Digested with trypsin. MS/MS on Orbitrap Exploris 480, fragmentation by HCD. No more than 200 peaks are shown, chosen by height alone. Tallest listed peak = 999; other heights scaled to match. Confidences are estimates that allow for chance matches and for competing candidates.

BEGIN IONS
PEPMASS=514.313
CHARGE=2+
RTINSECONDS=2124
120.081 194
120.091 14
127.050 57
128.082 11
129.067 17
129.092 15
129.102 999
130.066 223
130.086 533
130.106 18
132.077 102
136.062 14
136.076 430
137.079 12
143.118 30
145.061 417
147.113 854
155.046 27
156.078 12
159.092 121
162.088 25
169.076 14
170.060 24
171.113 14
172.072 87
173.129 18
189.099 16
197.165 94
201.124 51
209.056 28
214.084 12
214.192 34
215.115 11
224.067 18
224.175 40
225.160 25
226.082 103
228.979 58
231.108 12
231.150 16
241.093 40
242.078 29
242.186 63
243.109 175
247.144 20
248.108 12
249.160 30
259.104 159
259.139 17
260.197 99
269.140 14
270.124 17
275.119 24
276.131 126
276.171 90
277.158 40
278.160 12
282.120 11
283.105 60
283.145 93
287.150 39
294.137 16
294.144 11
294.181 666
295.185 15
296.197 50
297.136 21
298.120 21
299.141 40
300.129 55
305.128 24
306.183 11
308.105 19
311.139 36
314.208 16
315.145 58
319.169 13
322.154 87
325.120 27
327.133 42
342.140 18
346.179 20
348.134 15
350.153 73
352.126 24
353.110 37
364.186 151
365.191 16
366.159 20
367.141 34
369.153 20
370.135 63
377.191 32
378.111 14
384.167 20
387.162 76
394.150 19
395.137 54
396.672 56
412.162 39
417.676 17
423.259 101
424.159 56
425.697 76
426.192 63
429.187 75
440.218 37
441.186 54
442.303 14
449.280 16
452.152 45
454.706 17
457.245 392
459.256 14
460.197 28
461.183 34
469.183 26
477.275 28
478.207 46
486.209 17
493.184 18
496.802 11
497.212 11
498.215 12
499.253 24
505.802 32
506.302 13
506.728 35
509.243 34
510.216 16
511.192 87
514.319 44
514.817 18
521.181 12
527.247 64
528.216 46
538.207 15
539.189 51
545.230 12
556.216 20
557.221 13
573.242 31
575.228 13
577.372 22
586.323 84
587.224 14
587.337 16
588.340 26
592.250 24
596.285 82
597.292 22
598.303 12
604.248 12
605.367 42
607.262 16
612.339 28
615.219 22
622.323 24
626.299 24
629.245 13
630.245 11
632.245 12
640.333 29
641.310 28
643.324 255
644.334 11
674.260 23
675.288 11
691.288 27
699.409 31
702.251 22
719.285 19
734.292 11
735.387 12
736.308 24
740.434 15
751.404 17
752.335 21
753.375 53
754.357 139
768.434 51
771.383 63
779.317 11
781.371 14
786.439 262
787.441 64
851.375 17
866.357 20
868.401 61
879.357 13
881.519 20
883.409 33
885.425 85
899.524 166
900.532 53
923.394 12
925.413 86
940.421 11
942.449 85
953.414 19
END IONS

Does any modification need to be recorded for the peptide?
The answer is no.

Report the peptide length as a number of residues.
It contains 8 residues.

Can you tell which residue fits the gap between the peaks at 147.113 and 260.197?
Observed difference: 113.084. Matching residue: leucine or isoleucine (L/I). Residue mass: 113.084.

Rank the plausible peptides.
KLSLYYLK 99%

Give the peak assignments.
129.102  y1-H2O
147.113  y1
294.181  b5-H2O++
130.086  y1-NH3
136.076  imm. Y
786.439  y6
899.524  y7
364.186  int SLY
423.259  y3
260.197  y2
586.323  y4
527.247  int SLYY
787.441  y6 iso1
242.186  b2
900.532  y7 iso1
768.434  b6
296.197  int LSL-H2O
605.367  b5
224.175  b2-H2O
440.218  int LYY
214.192  a2
505.802  precursor-NH3++
699.409  y5
477.275  int LSLY
588.340  b5-NH3
225.160  b2-NH3
577.372  a5
881.519  b7
346.179  int SLY-H2O
130.106  y1-H2O iso1
751.404  b6-NH3
365.191  int SLY iso1
314.208  int LSL
740.434  a6
442.303  b4
506.302  precursor-NH3++ iso1
137.079  imm. Y iso1